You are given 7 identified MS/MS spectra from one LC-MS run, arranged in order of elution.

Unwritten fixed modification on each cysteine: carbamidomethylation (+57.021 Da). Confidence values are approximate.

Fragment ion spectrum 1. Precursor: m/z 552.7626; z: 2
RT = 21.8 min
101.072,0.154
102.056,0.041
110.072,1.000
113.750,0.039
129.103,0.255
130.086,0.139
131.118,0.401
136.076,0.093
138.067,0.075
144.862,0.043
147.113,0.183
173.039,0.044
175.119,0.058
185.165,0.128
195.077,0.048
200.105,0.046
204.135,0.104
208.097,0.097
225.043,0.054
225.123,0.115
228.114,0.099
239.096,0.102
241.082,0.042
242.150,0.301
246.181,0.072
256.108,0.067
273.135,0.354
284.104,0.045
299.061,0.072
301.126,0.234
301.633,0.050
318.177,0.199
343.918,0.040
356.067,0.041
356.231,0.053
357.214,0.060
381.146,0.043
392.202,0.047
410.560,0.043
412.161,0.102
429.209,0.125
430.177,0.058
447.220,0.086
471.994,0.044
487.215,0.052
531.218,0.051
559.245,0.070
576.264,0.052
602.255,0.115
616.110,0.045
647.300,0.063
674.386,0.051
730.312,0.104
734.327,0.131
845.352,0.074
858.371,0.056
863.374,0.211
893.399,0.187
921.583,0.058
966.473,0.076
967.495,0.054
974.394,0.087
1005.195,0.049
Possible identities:
#1 LQESAEENGK | very high
Assigned peaks:
101.072,0.154 [Imm-Q]
102.056,0.041 [Imm-E]
110.072,1.000 [unassigned]
113.750,0.039 [unassigned]
129.103,0.255 [y1-H2O]
130.086,0.139 [y1-NH3]
131.118,0.401 [unassigned]
136.076,0.093 [unassigned]
138.067,0.075 [unassigned]
144.862,0.043 [unassigned]
147.113,0.183 [y1]
173.039,0.044 [unassigned]
175.119,0.058 [unassigned]
185.165,0.128 [unassigned]
195.077,0.048 [unassigned]
200.105,0.046 [unassigned]
204.135,0.104 [y2]
208.097,0.097 [unassigned]
225.043,0.054 [unassigned]
225.123,0.115 [b2-NH3]
228.114,0.099 [unassigned]
239.096,0.102 [unassigned]
241.082,0.042 [unassigned]
242.150,0.301 [b2]
246.181,0.072 [unassigned]
256.108,0.067 [unassigned]
273.135,0.354 [unassigned]
284.104,0.045 [unassigned]
299.061,0.072 [unassigned]
301.126,0.234 [unassigned]
301.633,0.050 [unassigned]
318.177,0.199 [y3]
343.918,0.040 [unassigned]
356.067,0.041 [unassigned]
356.231,0.053 [unassigned]
357.214,0.060 [unassigned]
381.146,0.043 [unassigned]
392.202,0.047 [unassigned]
410.560,0.043 [unassigned]
412.161,0.102 [unassigned]
429.209,0.125 [y4-H2O]
430.177,0.058 [unassigned]
447.220,0.086 [y4]
471.994,0.044 [unassigned]
487.215,0.052 [y9-H2O++]
531.218,0.051 [unassigned]
559.245,0.070 [unassigned]
576.264,0.052 [y5]
602.255,0.115 [unassigned]
616.110,0.045 [unassigned]
647.300,0.063 [y6]
674.386,0.051 [unassigned]
730.312,0.104 [unassigned]
734.327,0.131 [y7]
845.352,0.074 [unassigned]
858.371,0.056 [unassigned]
863.374,0.211 [y8]
893.399,0.187 [unassigned]
921.583,0.058 [unassigned]
966.473,0.076 [unassigned]
967.495,0.054 [unassigned]
974.394,0.087 [unassigned]
1005.195,0.049 [unassigned]

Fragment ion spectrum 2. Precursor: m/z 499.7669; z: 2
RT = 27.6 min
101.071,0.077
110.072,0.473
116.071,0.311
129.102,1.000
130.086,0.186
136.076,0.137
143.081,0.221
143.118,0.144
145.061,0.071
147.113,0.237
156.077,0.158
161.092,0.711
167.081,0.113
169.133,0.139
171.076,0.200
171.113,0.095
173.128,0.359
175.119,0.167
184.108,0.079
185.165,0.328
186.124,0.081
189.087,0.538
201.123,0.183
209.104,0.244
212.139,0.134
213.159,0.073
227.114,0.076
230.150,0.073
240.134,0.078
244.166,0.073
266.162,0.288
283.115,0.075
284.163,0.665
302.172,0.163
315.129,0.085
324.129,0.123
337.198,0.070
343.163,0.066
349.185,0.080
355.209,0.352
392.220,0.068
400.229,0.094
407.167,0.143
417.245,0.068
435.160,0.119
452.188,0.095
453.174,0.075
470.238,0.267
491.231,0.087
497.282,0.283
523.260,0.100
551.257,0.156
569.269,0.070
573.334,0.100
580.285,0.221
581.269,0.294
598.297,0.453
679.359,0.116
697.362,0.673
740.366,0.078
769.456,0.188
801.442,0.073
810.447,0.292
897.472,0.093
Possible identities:
#1 TSLVQDAHK | very high
Assigned peaks:
101.071,0.077 [Imm-Q]
110.072,0.473 [Imm-H]
116.071,0.311 [unassigned]
129.102,1.000 [y1-H2O]
130.086,0.186 [y1-NH3]
136.076,0.137 [unassigned]
143.081,0.221 [unassigned]
143.118,0.144 [unassigned]
145.061,0.071 [unassigned]
147.113,0.237 [y1]
156.077,0.158 [unassigned]
161.092,0.711 [a2]
167.081,0.113 [unassigned]
169.133,0.139 [unassigned]
171.076,0.200 [b2-H2O]
171.113,0.095 [unassigned]
173.128,0.359 [internal SL-CO]
175.119,0.167 [unassigned]
184.108,0.079 [unassigned]
185.165,0.328 [internal LV-CO]
186.124,0.081 [unassigned]
189.087,0.538 [b2]
201.123,0.183 [internal SL]
209.104,0.244 [internal AH]
212.139,0.134 [unassigned]
213.159,0.073 [internal LV]
227.114,0.076 [unassigned]
230.150,0.073 [unassigned]
240.134,0.078 [unassigned]
244.166,0.073 [unassigned]
266.162,0.288 [y2-H2O]
283.115,0.075 [unassigned]
284.163,0.665 [b3-H2O]
302.172,0.163 [b3]
315.129,0.085 [internal QDA]
324.129,0.123 [internal DAH]
337.198,0.070 [y3-H2O]
343.163,0.066 [internal VQD]
349.185,0.080 [y6++]
355.209,0.352 [y3]
392.220,0.068 [unassigned]
400.229,0.094 [unassigned]
407.167,0.143 [unassigned]
417.245,0.068 [unassigned]
435.160,0.119 [unassigned]
452.188,0.095 [internal QDAH]
453.174,0.075 [unassigned]
470.238,0.267 [y4]
491.231,0.087 [unassigned]
497.282,0.283 [unassigned]
523.260,0.100 [unassigned]
551.257,0.156 [unassigned]
569.269,0.070 [unassigned]
573.334,0.100 [unassigned]
580.285,0.221 [y5-H2O]
581.269,0.294 [y5-NH3]
598.297,0.453 [y5]
679.359,0.116 [y6-H2O]
697.362,0.673 [y6]
740.366,0.078 [unassigned]
769.456,0.188 [unassigned]
801.442,0.073 [unassigned]
810.447,0.292 [y7]
897.472,0.093 [y8]

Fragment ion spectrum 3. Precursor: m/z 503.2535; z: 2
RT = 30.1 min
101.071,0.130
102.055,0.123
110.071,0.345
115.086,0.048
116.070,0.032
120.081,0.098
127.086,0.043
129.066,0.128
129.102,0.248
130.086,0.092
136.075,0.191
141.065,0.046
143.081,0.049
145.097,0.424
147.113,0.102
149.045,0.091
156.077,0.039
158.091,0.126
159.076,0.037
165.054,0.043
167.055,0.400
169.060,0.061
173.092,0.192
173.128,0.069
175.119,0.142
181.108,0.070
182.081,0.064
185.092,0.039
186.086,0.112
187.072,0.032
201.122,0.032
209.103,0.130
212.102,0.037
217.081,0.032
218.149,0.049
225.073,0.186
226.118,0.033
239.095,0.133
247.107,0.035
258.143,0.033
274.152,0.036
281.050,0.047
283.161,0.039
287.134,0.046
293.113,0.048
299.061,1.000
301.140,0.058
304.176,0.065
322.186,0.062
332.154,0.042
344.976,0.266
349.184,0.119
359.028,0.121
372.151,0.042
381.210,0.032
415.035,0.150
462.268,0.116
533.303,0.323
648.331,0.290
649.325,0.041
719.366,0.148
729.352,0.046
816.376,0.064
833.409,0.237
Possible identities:
#1 TANADALSSR | very high
Assigned peaks:
101.071,0.130 [unassigned]
102.055,0.123 [unassigned]
110.071,0.345 [unassigned]
115.086,0.048 [unassigned]
116.070,0.032 [unassigned]
120.081,0.098 [unassigned]
127.086,0.043 [unassigned]
129.066,0.128 [unassigned]
129.102,0.248 [unassigned]
130.086,0.092 [unassigned]
136.075,0.191 [unassigned]
141.065,0.046 [unassigned]
143.081,0.049 [unassigned]
145.097,0.424 [a2]
147.113,0.102 [unassigned]
149.045,0.091 [unassigned]
156.077,0.039 [unassigned]
158.091,0.126 [y1-NH3]
159.076,0.037 [unassigned]
165.054,0.043 [unassigned]
167.055,0.400 [unassigned]
169.060,0.061 [unassigned]
173.092,0.192 [b2]
173.128,0.069 [unassigned]
175.119,0.142 [y1]
181.108,0.070 [unassigned]
182.081,0.064 [unassigned]
185.092,0.039 [unassigned]
186.086,0.112 [unassigned]
187.072,0.032 [unassigned]
201.122,0.032 [unassigned]
209.103,0.130 [unassigned]
212.102,0.037 [unassigned]
217.081,0.032 [unassigned]
218.149,0.049 [unassigned]
225.073,0.186 [unassigned]
226.118,0.033 [unassigned]
239.095,0.133 [unassigned]
247.107,0.035 [unassigned]
258.143,0.033 [unassigned]
274.152,0.036 [unassigned]
281.050,0.047 [unassigned]
283.161,0.039 [unassigned]
287.134,0.046 [b3]
293.113,0.048 [unassigned]
299.061,1.000 [unassigned]
301.140,0.058 [unassigned]
304.176,0.065 [unassigned]
322.186,0.062 [unassigned]
332.154,0.042 [y3-NH3]
344.976,0.266 [unassigned]
349.184,0.119 [y3]
359.028,0.121 [unassigned]
372.151,0.042 [internal ANAD]
381.210,0.032 [unassigned]
415.035,0.150 [unassigned]
462.268,0.116 [y4]
533.303,0.323 [y5]
648.331,0.290 [y6]
649.325,0.041 [unassigned]
719.366,0.148 [y7]
729.352,0.046 [unassigned]
816.376,0.064 [y8-NH3]
833.409,0.237 [y8]

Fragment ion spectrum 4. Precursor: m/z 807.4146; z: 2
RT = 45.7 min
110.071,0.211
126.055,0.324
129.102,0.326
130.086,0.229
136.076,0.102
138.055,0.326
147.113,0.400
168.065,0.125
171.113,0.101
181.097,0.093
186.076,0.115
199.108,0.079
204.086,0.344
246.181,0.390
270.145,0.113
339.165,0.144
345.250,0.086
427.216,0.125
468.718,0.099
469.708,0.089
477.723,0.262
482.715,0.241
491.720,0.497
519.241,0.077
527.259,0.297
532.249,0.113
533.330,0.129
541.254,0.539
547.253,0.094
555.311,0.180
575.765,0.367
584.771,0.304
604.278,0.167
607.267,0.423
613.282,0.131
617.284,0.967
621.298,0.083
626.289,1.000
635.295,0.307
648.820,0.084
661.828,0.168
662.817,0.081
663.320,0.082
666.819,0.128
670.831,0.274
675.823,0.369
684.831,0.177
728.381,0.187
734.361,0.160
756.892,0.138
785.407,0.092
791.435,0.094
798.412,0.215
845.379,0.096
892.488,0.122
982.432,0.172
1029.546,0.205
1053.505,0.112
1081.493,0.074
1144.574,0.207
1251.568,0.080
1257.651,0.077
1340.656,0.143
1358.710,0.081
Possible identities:
#1 TGPTLDHTHVSTVVK with a sodium ion in place of a proton (+21.982 Da); the site is not settled | high
Assigned peaks:
110.071,0.211 [Imm-H]
126.055,0.324 [unassigned]
129.102,0.326 [y1-H2O]
130.086,0.229 [y1-NH3]
136.076,0.102 [unassigned]
138.055,0.326 [unassigned]
147.113,0.400 [y1]
168.065,0.125 [unassigned]
171.113,0.101 [internal PT-CO]
181.097,0.093 [internal PT-H2O]
186.076,0.115 [unassigned]
199.108,0.079 [internal PT]
204.086,0.344 [unassigned]
246.181,0.390 [y2]
270.145,0.113 [unassigned]
339.165,0.144 [b4-H2O]
345.250,0.086 [y3]
427.216,0.125 [unassigned]
468.718,0.099 [unassigned]
469.708,0.089 [unassigned]
477.723,0.262 [unassigned]
482.715,0.241 [b9-H2O++]
491.720,0.497 [b9++]
519.241,0.077 [unassigned]
527.259,0.297 [unassigned]
532.249,0.113 [b10-H2O++]
533.330,0.129 [y5]
541.254,0.539 [b10++]
547.253,0.094 [unassigned]
555.311,0.180 [unassigned]
575.765,0.367 [b11-H2O++]
584.771,0.304 [b11++]
604.278,0.167 [unassigned]
607.267,0.423 [b6]
613.282,0.131 [unassigned]
617.284,0.967 [unassigned]
621.298,0.083 [unassigned]
626.289,1.000 [b12-H2O++]
635.295,0.307 [b12++]
648.820,0.084 [unassigned]
661.828,0.168 [unassigned]
662.817,0.081 [unassigned]
663.320,0.082 [unassigned]
666.819,0.128 [unassigned]
670.831,0.274 [unassigned]
675.823,0.369 [b13-H2O++]
684.831,0.177 [b13++]
728.381,0.187 [y13++]
734.361,0.160 [b14++]
756.892,0.138 [y14++]
785.407,0.092 [unassigned]
791.435,0.094 [unassigned]
798.412,0.215 [p-H2O++]
845.379,0.096 [b8]
892.488,0.122 [unassigned]
982.432,0.172 [b9]
1029.546,0.205 [unassigned]
1053.505,0.112 [a10]
1081.493,0.074 [b10]
1144.574,0.207 [y10]
1251.568,0.080 [b12-H2O]
1257.651,0.077 [y11]
1340.656,0.143 [unassigned]
1358.710,0.081 [y12]

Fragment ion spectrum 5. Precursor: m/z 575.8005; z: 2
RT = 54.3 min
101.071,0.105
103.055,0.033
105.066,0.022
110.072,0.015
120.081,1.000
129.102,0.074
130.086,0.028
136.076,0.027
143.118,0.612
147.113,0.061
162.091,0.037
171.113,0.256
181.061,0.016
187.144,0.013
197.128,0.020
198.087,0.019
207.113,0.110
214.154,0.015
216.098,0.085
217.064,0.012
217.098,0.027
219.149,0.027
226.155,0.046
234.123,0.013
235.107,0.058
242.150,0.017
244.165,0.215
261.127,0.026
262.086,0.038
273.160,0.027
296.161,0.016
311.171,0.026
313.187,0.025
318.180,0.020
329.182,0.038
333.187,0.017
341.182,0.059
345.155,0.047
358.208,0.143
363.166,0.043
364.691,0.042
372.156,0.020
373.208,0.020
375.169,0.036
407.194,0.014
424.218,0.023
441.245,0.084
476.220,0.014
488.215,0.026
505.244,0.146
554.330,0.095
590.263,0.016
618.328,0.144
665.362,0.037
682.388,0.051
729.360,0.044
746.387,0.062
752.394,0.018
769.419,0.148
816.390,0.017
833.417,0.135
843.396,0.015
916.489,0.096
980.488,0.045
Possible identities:
#1 AVFSQIM(ox)NPK | very high
Assigned peaks:
101.071,0.105 [Imm-Q]
103.055,0.033 [unassigned]
105.066,0.022 [unassigned]
110.072,0.015 [unassigned]
120.081,1.000 [Imm-F]
129.102,0.074 [y1-H2O]
130.086,0.028 [y1-NH3]
136.076,0.027 [unassigned]
143.118,0.612 [a2]
147.113,0.061 [y1]
162.091,0.037 [unassigned]
171.113,0.256 [b2]
181.061,0.016 [unassigned]
187.144,0.013 [unassigned]
197.128,0.020 [unassigned]
198.087,0.019 [internal SQ-H2O]
207.113,0.110 [internal FS-CO]
214.154,0.015 [internal QI-CO]
216.098,0.085 [internal SQ]
217.064,0.012 [unassigned]
217.098,0.027 [internal FS-H2O]
219.149,0.027 [unassigned]
226.155,0.046 [y2-H2O]
234.123,0.013 [unassigned]
235.107,0.058 [internal FS]
242.150,0.017 [internal QI]
244.165,0.215 [y2]
261.127,0.026 [internal IM(ox)]
262.086,0.038 [internal M(ox)N]
273.160,0.027 [unassigned]
296.161,0.016 [unassigned]
311.171,0.026 [internal SQI-H2O]
313.187,0.025 [unassigned]
318.180,0.020 [b3]
329.182,0.038 [internal SQI]
333.187,0.017 [unassigned]
341.182,0.059 [y3-NH3]
345.155,0.047 [internal FSQ-H2O]
358.208,0.143 [y3]
363.166,0.043 [internal FSQ]
364.691,0.042 [unassigned]
372.156,0.020 [unassigned]
373.208,0.020 [unassigned]
375.169,0.036 [internal IM(ox)N]
407.194,0.014 [unassigned]
424.218,0.023 [unassigned]
441.245,0.084 [y4-CH4SO]
476.220,0.014 [internal SQIM(ox)]
488.215,0.026 [y4-NH3]
505.244,0.146 [y4]
554.330,0.095 [y5-CH4SO]
590.263,0.016 [unassigned]
618.328,0.144 [y5]
665.362,0.037 [unassigned]
682.388,0.051 [y6-CH4SO]
729.360,0.044 [y6-NH3]
746.387,0.062 [y6]
752.394,0.018 [unassigned]
769.419,0.148 [y7-CH4SO]
816.390,0.017 [y7-NH3]
833.417,0.135 [y7]
843.396,0.015 [unassigned]
916.489,0.096 [y8-CH4SO]
980.488,0.045 [y8]

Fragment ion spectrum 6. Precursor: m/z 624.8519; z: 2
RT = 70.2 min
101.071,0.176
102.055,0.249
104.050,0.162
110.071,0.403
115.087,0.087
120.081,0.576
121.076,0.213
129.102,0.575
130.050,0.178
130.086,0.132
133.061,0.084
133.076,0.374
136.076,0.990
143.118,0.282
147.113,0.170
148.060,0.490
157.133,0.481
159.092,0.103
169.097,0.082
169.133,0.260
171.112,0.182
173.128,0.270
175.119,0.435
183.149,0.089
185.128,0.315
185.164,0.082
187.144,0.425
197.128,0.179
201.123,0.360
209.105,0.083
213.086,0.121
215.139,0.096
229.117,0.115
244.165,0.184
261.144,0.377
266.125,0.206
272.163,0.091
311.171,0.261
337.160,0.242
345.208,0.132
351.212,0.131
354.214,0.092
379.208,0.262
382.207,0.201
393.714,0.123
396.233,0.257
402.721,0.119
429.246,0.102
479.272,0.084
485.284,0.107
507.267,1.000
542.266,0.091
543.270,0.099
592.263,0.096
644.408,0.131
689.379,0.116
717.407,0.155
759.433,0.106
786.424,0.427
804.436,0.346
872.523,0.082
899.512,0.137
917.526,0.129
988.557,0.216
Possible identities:
#1 AVAHQPISIAIE | very high
Assigned peaks:
101.071,0.176 [Imm-Q]
102.055,0.249 [Imm-E]
104.050,0.162 [unassigned]
110.071,0.403 [Imm-H]
115.087,0.087 [unassigned]
120.081,0.576 [unassigned]
121.076,0.213 [unassigned]
129.102,0.575 [unassigned]
130.050,0.178 [y1-H2O]
130.086,0.132 [unassigned]
133.061,0.084 [unassigned]
133.076,0.374 [unassigned]
136.076,0.990 [unassigned]
143.118,0.282 [a2]
147.113,0.170 [unassigned]
148.060,0.490 [y1]
157.133,0.481 [unassigned]
159.092,0.103 [unassigned]
169.097,0.082 [unassigned]
169.133,0.260 [unassigned]
171.112,0.182 [b2]
173.128,0.270 [unassigned]
175.119,0.435 [unassigned]
183.149,0.089 [unassigned]
185.128,0.315 [unassigned]
185.164,0.082 [unassigned]
187.144,0.425 [unassigned]
197.128,0.179 [unassigned]
201.123,0.360 [unassigned]
209.105,0.083 [unassigned]
213.086,0.121 [unassigned]
215.139,0.096 [unassigned]
229.117,0.115 [unassigned]
244.165,0.184 [unassigned]
261.144,0.377 [y2]
266.125,0.206 [unassigned]
272.163,0.091 [internal SIA]
311.171,0.261 [unassigned]
337.160,0.242 [internal AHQ]
345.208,0.132 [unassigned]
351.212,0.131 [a4]
354.214,0.092 [unassigned]
379.208,0.262 [b4]
382.207,0.201 [unassigned]
393.714,0.123 [b8-H2O++]
396.233,0.257 [unassigned]
402.721,0.119 [b8++]
429.246,0.102 [unassigned]
479.272,0.084 [a5]
485.284,0.107 [unassigned]
507.267,1.000 [b5]
542.266,0.091 [unassigned]
543.270,0.099 [unassigned]
592.263,0.096 [unassigned]
644.408,0.131 [unassigned]
689.379,0.116 [unassigned]
717.407,0.155 [b7]
759.433,0.106 [unassigned]
786.424,0.427 [b8-H2O]
804.436,0.346 [b8]
872.523,0.082 [unassigned]
899.512,0.137 [b9-H2O]
917.526,0.129 [b9]
988.557,0.216 [b10]

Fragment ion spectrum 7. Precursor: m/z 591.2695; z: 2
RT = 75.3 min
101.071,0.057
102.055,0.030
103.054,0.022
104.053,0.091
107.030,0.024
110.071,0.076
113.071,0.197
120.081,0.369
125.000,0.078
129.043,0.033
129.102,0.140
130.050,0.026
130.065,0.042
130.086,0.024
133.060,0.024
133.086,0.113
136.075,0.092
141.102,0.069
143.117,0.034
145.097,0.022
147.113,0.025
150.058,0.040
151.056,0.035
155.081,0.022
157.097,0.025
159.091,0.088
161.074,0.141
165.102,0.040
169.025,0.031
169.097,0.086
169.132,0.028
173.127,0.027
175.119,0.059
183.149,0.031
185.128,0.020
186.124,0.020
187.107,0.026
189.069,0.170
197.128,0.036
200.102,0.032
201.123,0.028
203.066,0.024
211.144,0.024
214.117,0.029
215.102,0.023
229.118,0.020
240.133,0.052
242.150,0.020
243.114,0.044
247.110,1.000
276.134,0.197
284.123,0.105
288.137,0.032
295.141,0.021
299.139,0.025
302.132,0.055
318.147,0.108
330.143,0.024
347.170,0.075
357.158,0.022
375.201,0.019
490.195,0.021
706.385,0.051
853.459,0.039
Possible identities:
#1 GMVDSVFQAPM | very high
Assigned peaks:
101.071,0.057 [Imm-Q]
102.055,0.030 [unassigned]
103.054,0.022 [unassigned]
104.053,0.091 [Imm-M]
107.030,0.024 [unassigned]
110.071,0.076 [unassigned]
113.071,0.197 [unassigned]
120.081,0.369 [Imm-F]
125.000,0.078 [unassigned]
129.043,0.033 [unassigned]
129.102,0.140 [unassigned]
130.050,0.026 [unassigned]
130.065,0.042 [unassigned]
130.086,0.024 [unassigned]
133.060,0.024 [unassigned]
133.086,0.113 [unassigned]
136.075,0.092 [unassigned]
141.102,0.069 [internal AP-CO]
143.117,0.034 [unassigned]
145.097,0.022 [unassigned]
147.113,0.025 [unassigned]
150.058,0.040 [y1]
151.056,0.035 [unassigned]
155.081,0.022 [unassigned]
157.097,0.025 [unassigned]
159.091,0.088 [unassigned]
161.074,0.141 [a2]
165.102,0.040 [unassigned]
169.025,0.031 [unassigned]
169.097,0.086 [internal AP]
169.132,0.028 [unassigned]
173.127,0.027 [unassigned]
175.119,0.059 [unassigned]
183.149,0.031 [unassigned]
185.128,0.020 [unassigned]
186.124,0.020 [unassigned]
187.107,0.026 [internal SV]
189.069,0.170 [b2]
197.128,0.036 [unassigned]
200.102,0.032 [internal QA]
201.123,0.028 [unassigned]
203.066,0.024 [internal DS]
211.144,0.024 [unassigned]
214.117,0.029 [unassigned]
215.102,0.023 [internal VD]
229.118,0.020 [unassigned]
240.133,0.052 [unassigned]
242.150,0.020 [unassigned]
243.114,0.044 [unassigned]
247.110,1.000 [y2]
276.134,0.197 [internal FQ]
284.123,0.105 [internal VDS-H2O]
288.137,0.032 [b3]
295.141,0.021 [unassigned]
299.139,0.025 [unassigned]
302.132,0.055 [internal VDS]
318.147,0.108 [y3]
330.143,0.024 [unassigned]
347.170,0.075 [internal FQA]
357.158,0.022 [unassigned]
375.201,0.019 [internal VFQ]
490.195,0.021 [b5]
706.385,0.051 [unassigned]
853.459,0.039 [unassigned]

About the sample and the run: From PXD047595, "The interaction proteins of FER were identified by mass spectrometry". Biological source: Arabidopsis thaliana. Experimental condition: genotype: FER-GFP transgenic; treatment: FER-GFP pull-down. Protease: trypsin. Mass spectrometer: Q Exactive Plus. Fragmentation method: HCD.